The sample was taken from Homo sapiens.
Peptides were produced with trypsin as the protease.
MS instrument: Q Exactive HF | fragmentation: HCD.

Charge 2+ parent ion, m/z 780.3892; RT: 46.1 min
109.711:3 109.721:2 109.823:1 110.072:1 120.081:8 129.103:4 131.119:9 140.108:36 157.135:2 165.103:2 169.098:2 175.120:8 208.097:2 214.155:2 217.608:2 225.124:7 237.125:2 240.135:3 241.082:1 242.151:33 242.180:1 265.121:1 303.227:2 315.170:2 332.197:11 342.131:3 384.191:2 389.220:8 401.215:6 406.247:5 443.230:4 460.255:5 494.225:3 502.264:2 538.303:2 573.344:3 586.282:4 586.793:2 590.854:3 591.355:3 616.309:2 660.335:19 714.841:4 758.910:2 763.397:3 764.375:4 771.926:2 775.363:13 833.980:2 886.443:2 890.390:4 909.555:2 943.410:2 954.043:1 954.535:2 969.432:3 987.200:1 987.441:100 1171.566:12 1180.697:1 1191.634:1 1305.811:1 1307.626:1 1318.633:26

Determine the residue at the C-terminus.
Arginine, symbol R.

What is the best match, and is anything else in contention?
IQFK[Propionyl]PDDGTTPER
Assignment confidence: probable

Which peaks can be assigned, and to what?
y9+ 987.441; b2+ 242.151; y11+ 1318.633; y6+ 660.335; y7+ 775.363; y10+ 1171.566; int. FK[Propionyl] 332.197; y1+ 175.120; F immonium 120.081; b3+ 389.220; b2-NH3+ 225.124; y3+ 401.215; int. QFK[Propionyl] 460.255; y10++ 586.282; y12-H2O++ 714.841; y8+ 890.390; y9++ 494.225; y9-H2O+ 969.432; b4+ 573.344; y4+ 502.264; y3-NH3+ 384.191; a2+ 214.155

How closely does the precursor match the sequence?
The calculated m/z comes out at 780.3886, for an error of +0.7 ppm.